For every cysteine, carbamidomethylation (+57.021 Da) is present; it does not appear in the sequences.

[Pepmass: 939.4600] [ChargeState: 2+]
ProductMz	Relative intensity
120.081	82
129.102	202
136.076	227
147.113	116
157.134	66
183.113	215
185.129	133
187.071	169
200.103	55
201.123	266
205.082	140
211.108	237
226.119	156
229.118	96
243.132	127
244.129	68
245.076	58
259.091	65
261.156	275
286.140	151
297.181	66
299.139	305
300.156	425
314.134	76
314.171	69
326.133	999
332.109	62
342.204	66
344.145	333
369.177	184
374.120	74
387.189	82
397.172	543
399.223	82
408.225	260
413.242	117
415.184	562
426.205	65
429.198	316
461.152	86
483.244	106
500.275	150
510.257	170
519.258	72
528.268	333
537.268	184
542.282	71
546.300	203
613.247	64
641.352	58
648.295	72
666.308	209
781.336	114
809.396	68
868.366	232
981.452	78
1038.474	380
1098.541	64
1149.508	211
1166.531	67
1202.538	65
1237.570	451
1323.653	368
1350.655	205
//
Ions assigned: 147.113 = y1 +K, 261.156 = y2 +N, 408.225 = y3 +F, 537.268 = y4 +E, 666.308 = y5 +E, 781.336 = y6 +D, 868.366 = y7 +S, 981.452 = y8 +L, 1038.474 = y9 +G, 1166.531 = y10 +Q, 1237.570 = y11 +A, 1350.655 = y12 +I, 229.118 = b2 +EV, 344.145 = b3 +D, 415.184 = b4 +A, 528.268 = b5 +L, 641.352 = b6 +I, 129.102 = y1-H2O, 244.129 = y2-NH3, 519.258 = y4-H2O, 648.295 = y5-H2O, 1149.508 = y10-NH3, 211.108 = b2-H2O, 326.133 = b3-H2O, 397.172 = b4-H2O, 510.257 = b5-H2O, 1323.653 = b13-H2O, 201.123 = a2, 387.189 = a4, 500.275 = a5, 157.134 = int AL-CO, 185.129 = int AL, 187.071 = int DA, 200.103 = int AQ, 245.076 = int DE, 259.091 = int EE, 286.140 = int VDA, 300.156 = int DAL, 332.109 = int SDE, 374.120 = int DEE, 399.223 = int VDAL, 413.242 = int DALI, 461.152 = int SDEE, 120.081 = imm. F
Best hit: EVDALIAQGLSDEEFNK
Reliability: 0.99
Calculated mass: 1876.9054 Da
Precursor error: +0.0 ppm
Matched intensity: 77%
Bond coverage: 15 of 16
Observed mass: 1876.905 Da

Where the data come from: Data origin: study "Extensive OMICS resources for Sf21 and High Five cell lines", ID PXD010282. Species in the dataset: Spodoptera frugiperda and Trichoplusia ni. The proteins were cleaved with trypsin. Multiply charged fragments may be listed at their singly charged m/z, since the data were charge-deconvoluted.